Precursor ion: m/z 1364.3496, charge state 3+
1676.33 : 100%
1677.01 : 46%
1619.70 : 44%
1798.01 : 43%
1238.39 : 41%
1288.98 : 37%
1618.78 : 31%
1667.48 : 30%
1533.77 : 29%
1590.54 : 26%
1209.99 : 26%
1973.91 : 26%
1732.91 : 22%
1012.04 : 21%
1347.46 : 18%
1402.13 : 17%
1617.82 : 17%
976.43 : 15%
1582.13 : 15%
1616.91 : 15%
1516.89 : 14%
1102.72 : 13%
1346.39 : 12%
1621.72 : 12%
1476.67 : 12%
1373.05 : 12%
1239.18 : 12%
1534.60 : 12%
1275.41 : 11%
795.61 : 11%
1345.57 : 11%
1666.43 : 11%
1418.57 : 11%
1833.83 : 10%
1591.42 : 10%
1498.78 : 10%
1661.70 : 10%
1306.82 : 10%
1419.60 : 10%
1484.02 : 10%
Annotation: y32(2+) = 1676.33, b24(2+) = 1238.39, y25(2+) = 1288.98, y31(2+) = 1618.78, y29(2+) = 1533.77, y30(2+) = 1590.54, y23(2+) = 1209.99, y19(2+) = 1012.04, y15 isotope = 1617.82, y18(2+) = 976.43, y15 = 1616.91, y28(2+) = 1476.67, y26(2+) = 1345.57
Candidate: AVEQAELNGLNDFLTGPN[Deamidated]AIAFSTEDVVAPAKVLN[Deamidated]DFAK [45%] or AVEQAELNGLN[Deamidated]DFLTGPNAIAFSTEDVVAPAKVLN[Deamidated]DFAK [10%]

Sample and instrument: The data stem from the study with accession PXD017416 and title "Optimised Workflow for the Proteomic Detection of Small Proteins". The sample derives from Bacillus subtilis subsp. subtilis str. 168. Conditions of this sample: strain: 168 trp+; material: cells (intracellular proteins); extract: Arg-C digest; method: LTQ Orbitrap Elite, CID. Fragmentation method: CID. MS2 resolution: low (0.5 m/z tolerance).